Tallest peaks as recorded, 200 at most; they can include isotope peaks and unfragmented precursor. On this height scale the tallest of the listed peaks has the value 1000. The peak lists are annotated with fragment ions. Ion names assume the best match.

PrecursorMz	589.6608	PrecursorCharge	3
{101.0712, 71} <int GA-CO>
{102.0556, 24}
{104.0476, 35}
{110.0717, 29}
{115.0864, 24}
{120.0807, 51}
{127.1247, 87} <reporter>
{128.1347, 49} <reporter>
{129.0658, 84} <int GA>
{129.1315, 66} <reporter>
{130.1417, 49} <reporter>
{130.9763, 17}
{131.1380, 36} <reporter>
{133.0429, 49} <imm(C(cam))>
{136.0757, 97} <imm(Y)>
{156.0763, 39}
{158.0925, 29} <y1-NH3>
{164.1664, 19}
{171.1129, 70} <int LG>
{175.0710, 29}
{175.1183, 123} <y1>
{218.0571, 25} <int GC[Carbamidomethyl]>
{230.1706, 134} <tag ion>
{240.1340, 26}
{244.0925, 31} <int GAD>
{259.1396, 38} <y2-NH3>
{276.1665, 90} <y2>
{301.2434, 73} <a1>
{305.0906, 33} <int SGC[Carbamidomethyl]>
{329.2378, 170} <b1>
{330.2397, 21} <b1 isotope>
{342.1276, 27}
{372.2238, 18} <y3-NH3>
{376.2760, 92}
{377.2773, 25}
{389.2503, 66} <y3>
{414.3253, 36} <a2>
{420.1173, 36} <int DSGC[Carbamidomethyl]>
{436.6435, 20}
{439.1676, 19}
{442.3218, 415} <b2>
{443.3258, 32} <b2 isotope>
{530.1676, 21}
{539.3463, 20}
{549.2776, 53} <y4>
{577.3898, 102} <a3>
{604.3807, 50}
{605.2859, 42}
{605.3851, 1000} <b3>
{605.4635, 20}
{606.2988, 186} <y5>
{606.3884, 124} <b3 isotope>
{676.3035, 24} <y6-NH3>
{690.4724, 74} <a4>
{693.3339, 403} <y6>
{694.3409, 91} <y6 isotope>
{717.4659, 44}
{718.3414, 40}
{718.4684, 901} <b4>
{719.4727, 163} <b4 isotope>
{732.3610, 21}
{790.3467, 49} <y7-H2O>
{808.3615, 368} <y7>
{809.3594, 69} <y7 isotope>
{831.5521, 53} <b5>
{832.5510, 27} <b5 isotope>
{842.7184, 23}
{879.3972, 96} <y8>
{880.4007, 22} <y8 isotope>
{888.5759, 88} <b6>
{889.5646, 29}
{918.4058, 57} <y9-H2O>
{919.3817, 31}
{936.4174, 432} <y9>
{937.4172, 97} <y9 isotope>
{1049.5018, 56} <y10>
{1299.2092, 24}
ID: [TMT6plex]-VLYLLGADSGC[Carbamidomethyl]ITR
Estimated confidence: almost certain
Could also be: none close
Mods: a TMT 6/10/11-plex tag on the N-terminus and carbamidomethylation on C11 | Chemical formula: C75[13C]4H132N19[15N]O23S | Theoretical neutral mass: 1765.9599 Da | Precursor mass error: +0.4 ppm | Explained intensity: 89% | Organism: Gallus gallus | Measured neutral mass: 1765.961 Da | Order not shown by the fragments: none

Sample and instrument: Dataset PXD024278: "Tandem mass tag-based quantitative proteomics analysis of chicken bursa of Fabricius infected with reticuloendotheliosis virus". Sampled organism(s): Gallus gallus. Conditions of this sample: strain: specific-pathogen-free chicken; material: bursa of Fabricius; fraction: 5. Peptides were generated by digestion with trypsin. MS/MS on Q Exactive Plus, fragmentation by HCD.